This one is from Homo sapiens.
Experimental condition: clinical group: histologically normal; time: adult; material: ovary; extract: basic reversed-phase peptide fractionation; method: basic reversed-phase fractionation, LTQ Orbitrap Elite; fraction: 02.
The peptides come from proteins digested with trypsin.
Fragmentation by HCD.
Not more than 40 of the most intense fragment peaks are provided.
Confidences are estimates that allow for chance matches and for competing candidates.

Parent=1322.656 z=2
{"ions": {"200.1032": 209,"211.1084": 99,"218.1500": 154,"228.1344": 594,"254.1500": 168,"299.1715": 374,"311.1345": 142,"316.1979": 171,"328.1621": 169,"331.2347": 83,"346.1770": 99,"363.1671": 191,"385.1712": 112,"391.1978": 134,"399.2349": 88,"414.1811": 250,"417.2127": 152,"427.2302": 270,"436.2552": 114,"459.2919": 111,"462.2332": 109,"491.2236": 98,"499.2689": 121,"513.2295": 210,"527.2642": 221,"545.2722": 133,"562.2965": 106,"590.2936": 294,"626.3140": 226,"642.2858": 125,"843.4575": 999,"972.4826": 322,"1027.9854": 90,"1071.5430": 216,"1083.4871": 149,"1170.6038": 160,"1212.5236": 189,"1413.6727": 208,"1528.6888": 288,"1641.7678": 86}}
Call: VQAQYPGVC[+57.0215]INN[+0.9840]EVVEPSAEQIAK - 0.45 / VQAQYPGVC[+57.0215]IN[+0.9840]NEVVEPSAEQIAK - 0.35 / VQAQYPGVC[+57.0215]INNEVVEPSAEQIAK selected as M+1 - 0.05
Organism: Homo sapiens | Precursor neutral mass: 2643.297 Da
Labelled peaks, taking the likeliest candidate: 200.1032 = int QA | 211.1084 = b2-NH3 | 218.1500 = y2 | 228.1344 = b2 | 254.1500 = int PGV | 299.1715 = b3 | 328.1621 = int QAQ | 331.2347 = y3 | 363.1671 = int AQY | 385.1712 = int EPSA | 399.2349 = a4 | 414.1811 = int PGVC[+57.0215] | 417.2127 = int YPGV | 427.2302 = b4 | 459.2919 = y4 | 491.2236 = int QAQY | 513.2295 = int PSAEQ | 527.2642 = int PGVC[+57.0215]I | 562.2965 = a5 | 590.2936 = b5 | 626.3140 = int PSAEQI | 843.4575 = y8